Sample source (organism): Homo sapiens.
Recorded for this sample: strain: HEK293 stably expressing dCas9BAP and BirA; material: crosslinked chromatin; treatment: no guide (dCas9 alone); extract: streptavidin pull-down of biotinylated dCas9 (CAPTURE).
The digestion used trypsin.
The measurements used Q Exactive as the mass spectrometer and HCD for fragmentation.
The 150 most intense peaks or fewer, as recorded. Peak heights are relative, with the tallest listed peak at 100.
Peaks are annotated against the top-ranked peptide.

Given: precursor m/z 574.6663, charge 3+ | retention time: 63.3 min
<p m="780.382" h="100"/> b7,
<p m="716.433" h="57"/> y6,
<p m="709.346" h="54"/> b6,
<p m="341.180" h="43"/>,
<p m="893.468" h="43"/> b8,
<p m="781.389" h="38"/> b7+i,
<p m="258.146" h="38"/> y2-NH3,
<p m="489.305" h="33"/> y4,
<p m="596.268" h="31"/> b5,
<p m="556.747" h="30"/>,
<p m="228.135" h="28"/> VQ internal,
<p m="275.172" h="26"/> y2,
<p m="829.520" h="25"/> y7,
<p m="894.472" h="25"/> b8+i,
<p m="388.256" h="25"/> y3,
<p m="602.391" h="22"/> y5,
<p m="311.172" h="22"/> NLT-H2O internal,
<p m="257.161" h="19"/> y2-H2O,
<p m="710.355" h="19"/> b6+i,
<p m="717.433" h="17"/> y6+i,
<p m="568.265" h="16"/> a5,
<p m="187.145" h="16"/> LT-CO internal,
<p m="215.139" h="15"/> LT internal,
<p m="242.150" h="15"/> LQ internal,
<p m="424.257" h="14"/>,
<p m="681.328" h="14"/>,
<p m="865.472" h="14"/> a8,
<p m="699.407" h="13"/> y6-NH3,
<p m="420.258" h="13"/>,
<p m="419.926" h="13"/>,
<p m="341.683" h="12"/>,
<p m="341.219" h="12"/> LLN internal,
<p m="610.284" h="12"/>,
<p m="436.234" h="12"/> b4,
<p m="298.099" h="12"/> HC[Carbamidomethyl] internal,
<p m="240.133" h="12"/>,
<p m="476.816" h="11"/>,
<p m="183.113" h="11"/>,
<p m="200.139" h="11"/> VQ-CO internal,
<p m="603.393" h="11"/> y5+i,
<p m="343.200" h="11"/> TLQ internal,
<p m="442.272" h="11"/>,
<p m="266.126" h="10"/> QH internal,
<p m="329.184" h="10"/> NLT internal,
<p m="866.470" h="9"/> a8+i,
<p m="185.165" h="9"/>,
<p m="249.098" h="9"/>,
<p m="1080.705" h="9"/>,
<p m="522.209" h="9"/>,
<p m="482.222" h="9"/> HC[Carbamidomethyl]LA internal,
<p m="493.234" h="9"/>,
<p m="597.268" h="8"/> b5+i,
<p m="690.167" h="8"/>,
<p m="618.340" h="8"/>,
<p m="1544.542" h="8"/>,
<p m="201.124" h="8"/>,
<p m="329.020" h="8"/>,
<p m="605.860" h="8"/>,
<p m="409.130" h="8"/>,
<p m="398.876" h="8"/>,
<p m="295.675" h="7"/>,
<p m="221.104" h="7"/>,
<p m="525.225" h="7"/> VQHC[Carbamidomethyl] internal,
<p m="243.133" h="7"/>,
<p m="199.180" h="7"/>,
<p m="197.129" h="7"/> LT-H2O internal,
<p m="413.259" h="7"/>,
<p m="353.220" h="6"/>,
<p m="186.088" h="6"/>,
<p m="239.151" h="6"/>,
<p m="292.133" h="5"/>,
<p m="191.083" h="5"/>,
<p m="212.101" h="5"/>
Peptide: AVQHC[Carbamidomethyl]LALLNLTLQK (prob. 99%)
Mods: carbamidomethylation on C5
Chemical formula: C76H132N22O21S
Precursor error: +6.5 ppm
Protein: Nuclear pore complex protein Nup205 (NUP205, Q92621)
Position in protein: 845-859
Measured neutral mass: 1720.977 Da
Order not fixed by the main ion series: A1-H4, Q14-K15